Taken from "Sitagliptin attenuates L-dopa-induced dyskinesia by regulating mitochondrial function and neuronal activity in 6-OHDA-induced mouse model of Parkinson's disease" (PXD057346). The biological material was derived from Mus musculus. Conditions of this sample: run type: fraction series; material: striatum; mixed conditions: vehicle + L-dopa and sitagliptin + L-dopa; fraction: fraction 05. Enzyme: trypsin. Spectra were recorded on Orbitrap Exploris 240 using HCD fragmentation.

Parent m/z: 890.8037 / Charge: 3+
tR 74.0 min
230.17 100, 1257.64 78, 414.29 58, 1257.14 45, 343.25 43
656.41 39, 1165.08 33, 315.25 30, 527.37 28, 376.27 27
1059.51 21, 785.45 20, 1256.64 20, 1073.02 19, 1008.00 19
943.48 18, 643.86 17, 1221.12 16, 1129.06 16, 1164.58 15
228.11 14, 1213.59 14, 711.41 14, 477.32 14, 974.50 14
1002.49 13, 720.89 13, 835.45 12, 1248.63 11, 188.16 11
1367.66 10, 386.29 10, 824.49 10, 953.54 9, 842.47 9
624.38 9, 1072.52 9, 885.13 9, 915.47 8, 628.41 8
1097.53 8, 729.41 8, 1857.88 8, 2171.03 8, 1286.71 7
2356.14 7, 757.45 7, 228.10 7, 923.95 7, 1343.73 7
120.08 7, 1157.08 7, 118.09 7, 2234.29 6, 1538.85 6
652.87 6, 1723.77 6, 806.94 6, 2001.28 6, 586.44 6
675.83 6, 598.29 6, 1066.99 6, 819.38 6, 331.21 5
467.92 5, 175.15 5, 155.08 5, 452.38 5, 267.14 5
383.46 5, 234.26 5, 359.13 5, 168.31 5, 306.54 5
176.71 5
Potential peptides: {"[TMT6plex]-LALEEGC[Carbamidomethyl]GPGPGPPRELSFTK[TMT6plex]": "99%"}
Chemical formula: C113[13C]8H194N28[15N]2O35S | Calculated mass: 2669.4253 Da | Precursor error: -13.5 ppm | Intensity explained: 65% | Bonds covered: 16 of 20 | Species: Mus musculus | Order not shown by the fragments: P9-G10, P11-G12, P13-R15
Interpreted peaks:
  120.08 immonium F
  155.08 internal GP
  230.17 whole tag
  315.25 a1
  343.25 b1
  376.27 y1
  386.29 a2
  414.29 b2
  477.32 y2
  527.37 b3
  624.38 y3
  628.41 a4
  643.86 y9-17^2+
  656.41 b4
  711.41 y4
  720.89 y11-17^2+
  729.41 y11^2+
  757.45 a5
  785.45 b5
  824.49 y5
  842.47 b6
  885.13 parent-17^3+
  923.95 b16^2+
  943.48 y16^2+
  953.54 y6
  974.50 a7
  1002.49 b7
  1008.00 y17^2+
  1059.51 b8
  1072.52 y18^2+
  1073.02 y18^2+ M+1
  1129.06 y19^2+
  1164.58 y20^2+
  1165.08 y20^2+ M+1
  1213.59 b10
  1286.71 y9-17
  1343.73 y10-17
  1367.66 b12